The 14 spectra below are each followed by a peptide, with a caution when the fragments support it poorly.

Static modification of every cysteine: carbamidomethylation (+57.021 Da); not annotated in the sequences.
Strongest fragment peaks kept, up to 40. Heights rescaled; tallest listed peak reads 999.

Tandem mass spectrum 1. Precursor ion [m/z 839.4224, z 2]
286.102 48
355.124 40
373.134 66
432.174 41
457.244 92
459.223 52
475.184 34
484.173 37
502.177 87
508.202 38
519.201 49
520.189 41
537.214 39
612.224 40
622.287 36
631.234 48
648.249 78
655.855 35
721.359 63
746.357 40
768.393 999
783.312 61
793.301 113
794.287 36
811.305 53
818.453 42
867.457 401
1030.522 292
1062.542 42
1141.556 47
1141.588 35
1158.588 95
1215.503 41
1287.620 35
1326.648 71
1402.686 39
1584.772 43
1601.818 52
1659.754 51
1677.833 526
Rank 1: no peptide assigned

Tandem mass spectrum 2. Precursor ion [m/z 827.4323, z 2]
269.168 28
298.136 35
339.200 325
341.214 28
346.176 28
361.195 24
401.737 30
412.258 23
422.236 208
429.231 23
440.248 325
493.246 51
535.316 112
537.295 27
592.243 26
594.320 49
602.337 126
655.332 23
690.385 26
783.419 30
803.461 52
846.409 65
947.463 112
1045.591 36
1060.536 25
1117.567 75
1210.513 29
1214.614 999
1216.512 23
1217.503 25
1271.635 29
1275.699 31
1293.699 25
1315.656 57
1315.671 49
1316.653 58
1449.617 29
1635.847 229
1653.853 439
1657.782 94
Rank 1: unknown

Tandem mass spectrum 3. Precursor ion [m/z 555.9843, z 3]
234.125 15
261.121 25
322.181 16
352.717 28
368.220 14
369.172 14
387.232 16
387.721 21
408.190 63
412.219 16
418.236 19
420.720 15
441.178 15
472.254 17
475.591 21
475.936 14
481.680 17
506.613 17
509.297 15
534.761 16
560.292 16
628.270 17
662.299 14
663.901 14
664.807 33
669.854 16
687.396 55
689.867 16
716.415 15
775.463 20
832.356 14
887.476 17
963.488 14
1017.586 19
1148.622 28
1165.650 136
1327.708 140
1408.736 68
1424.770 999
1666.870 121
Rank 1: no confident match

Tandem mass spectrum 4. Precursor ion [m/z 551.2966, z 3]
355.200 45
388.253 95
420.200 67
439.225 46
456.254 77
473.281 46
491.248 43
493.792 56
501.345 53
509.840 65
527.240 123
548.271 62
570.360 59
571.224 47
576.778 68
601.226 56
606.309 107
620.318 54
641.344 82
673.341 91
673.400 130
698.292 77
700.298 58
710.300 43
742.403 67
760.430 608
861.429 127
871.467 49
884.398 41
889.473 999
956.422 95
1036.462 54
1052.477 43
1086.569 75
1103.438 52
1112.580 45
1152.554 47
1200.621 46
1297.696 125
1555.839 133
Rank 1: no confident match

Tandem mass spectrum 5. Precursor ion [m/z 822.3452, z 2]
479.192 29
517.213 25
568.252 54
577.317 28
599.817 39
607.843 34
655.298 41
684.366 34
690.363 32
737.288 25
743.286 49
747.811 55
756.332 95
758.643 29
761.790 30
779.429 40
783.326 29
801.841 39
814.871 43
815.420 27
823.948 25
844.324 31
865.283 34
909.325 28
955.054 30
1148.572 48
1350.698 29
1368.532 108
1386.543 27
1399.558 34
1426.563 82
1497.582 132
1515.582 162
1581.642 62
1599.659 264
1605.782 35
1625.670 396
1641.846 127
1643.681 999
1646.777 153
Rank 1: no confident match

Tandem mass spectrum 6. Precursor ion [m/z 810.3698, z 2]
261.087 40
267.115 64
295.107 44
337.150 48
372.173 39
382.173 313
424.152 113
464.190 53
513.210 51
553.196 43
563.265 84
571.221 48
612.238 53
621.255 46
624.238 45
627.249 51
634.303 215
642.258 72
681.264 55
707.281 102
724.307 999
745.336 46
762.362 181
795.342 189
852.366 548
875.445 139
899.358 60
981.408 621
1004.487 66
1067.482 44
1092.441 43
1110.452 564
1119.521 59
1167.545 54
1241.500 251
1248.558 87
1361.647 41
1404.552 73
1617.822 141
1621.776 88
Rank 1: unidentified

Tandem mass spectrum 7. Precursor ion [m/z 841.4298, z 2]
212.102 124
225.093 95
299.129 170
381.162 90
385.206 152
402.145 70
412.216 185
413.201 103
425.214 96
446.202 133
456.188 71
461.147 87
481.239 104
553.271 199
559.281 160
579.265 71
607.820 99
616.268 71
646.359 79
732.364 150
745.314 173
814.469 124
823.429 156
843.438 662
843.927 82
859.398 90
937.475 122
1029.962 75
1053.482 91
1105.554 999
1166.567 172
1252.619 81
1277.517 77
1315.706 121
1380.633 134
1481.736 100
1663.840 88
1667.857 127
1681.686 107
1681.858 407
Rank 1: no peptide assigned

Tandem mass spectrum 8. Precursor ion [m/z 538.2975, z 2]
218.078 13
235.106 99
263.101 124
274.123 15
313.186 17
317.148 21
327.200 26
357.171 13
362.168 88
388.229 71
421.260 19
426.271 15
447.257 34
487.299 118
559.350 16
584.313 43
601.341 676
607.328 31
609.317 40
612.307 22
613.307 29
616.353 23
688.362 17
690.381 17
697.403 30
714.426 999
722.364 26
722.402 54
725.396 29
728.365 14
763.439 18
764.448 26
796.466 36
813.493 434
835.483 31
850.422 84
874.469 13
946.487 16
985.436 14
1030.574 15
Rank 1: M(ox)LTINPSKR
Reliability: speculative, 35%
Assigned peaks: 487.299 -> y4 | 601.341 -> y5 | 714.426 -> y6 | 362.168 -> b3 | 584.313 -> y5-NH3 | 697.403 -> y6-NH3 | 313.186 -> int(PSK)

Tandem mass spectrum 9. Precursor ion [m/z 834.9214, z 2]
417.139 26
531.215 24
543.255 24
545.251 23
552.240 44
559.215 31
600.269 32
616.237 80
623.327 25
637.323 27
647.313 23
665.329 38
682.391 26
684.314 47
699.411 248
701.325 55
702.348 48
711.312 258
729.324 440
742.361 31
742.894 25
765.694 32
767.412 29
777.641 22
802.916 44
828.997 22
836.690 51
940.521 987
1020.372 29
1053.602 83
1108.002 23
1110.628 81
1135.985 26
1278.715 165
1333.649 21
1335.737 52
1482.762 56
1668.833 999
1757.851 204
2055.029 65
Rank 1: no peptide assigned

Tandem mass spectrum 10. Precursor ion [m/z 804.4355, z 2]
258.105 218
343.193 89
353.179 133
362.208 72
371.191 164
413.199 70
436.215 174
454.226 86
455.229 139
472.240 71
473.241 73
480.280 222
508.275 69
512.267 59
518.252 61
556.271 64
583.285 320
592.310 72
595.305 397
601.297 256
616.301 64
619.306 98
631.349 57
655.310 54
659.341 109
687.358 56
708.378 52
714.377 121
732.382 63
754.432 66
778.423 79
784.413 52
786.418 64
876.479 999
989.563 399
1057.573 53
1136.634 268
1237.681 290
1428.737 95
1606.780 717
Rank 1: unidentified

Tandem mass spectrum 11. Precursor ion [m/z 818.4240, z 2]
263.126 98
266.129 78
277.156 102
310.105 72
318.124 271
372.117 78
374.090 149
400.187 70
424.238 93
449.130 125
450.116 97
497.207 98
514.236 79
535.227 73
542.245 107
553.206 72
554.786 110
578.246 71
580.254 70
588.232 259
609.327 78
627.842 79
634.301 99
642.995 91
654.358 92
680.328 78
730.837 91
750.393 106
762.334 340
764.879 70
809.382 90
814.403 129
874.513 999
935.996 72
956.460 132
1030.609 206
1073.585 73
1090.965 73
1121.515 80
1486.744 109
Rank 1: no confident match

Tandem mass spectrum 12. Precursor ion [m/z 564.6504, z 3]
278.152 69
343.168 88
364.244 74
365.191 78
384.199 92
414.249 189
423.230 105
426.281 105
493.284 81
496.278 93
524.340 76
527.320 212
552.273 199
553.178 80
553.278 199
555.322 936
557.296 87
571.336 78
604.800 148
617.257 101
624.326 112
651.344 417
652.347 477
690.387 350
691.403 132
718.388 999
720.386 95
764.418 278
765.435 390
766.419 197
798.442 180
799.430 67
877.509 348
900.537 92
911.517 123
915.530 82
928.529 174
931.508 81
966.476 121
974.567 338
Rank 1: no peptide assigned

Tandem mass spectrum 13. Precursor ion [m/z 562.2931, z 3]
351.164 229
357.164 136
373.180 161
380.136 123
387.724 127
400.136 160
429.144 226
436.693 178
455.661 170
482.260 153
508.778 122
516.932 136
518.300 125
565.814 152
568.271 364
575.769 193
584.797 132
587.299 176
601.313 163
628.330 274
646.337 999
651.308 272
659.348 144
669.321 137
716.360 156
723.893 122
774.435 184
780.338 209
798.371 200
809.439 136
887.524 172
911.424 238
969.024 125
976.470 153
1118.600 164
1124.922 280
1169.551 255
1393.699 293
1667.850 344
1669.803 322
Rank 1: (pyro)-QQKAETELKELEQK
Reliability: firm, 99%
Taxon: Mus musculus
Assigned peaks: 646.337 -> y5 | 774.435 -> y6 | 387.724 -> y6 2+ | 887.524 -> y7 | 508.778 -> y8 2+ | 659.348 -> y11 2+ | 568.271 -> b5 | 669.321 -> b6 | 798.371 -> b7 | 584.797 -> b10 2+ | 628.330 -> y5-H2O | 351.164 -> b3-NH3 | 651.308 -> b6-H2O | 780.338 -> b7-H2O | 1393.699 -> b12-NH3

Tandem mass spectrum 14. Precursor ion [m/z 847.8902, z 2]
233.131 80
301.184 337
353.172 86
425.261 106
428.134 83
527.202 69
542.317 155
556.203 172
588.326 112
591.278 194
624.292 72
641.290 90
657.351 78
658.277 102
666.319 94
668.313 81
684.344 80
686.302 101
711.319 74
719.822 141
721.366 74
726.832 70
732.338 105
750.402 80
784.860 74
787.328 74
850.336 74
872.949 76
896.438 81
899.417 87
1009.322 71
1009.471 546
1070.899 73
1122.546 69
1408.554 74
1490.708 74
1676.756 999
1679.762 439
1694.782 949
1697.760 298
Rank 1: QSDNQICFNYHIR
Reliability: good, 90%
Taxon: Mus musculus
Assigned peaks: 425.261 -> y3 | 588.326 -> y4 | 1009.471 -> y7 | 1122.546 -> y8 | 686.302 -> b6 | 428.134 -> b4-NH3 | 556.203 -> b5-NH3

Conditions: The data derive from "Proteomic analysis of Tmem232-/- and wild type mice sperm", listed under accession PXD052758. Derived from Mus musculus. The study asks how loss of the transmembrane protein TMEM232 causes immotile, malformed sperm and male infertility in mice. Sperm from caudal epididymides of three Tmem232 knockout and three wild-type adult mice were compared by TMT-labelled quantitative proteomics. Digestion protease: trypsin. Spectra were acquired on timsTOF Pro. Charge deconvolution was applied to those fragments whose charge was readable.